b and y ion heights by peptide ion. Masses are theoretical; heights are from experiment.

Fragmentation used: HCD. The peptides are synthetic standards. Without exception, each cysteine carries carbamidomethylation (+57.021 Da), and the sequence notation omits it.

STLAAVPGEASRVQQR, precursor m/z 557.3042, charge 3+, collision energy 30
175.119 2 y1
189.087 10 b2
302.171 7 b3
373.208 5 b4
422.741 4 y7^2
444.245 3 b5
515.773 2 y9^2
543.314 1 b6
564.299 93 y10^2
613.834 33 y11^2
649.352 81 y12^2
684.871 100 y13^2
741.413 46 y14^2
1127.592 1 y10

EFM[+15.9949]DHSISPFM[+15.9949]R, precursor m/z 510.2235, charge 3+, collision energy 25
175.119 3 y1
235.115 1 y3^2
277.118 1 b2
283.641 68 y4^2
322.154 4 y2
327.157 35 y5^2
338.623 1 b5^2
382.139 1 b6^2
424.154 1 b3
438.681 1 b7^2
469.223 16 y3
482.197 2 b8^2
495.745 3 y8^2
553.258 13 y9^2
566.276 100 y4
626.776 23 y10^2
653.308 40 y5
676.240 1 b5
700.310 4 y11^2
763.272 2 b6
766.392 2 y6
853.424 2 y7
876.356 1 b7
963.388 1 b8

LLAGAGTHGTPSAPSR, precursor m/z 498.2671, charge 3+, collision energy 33
175.119 12 y1
227.175 24 b2
307.666 3 y6^2
359.204 6 y3
430.241 2 y4
455.230 19 y9^2
505.754 4 y10^2
517.273 4 y5
534.265 9 y11^2
569.784 11 y12^2
598.294 27 y13^2
614.326 32 y6
633.813 100 y14^2
690.355 15 y15^2
715.373 9 y7
772.395 28 y8
909.454 10 y9
1067.523 3 y11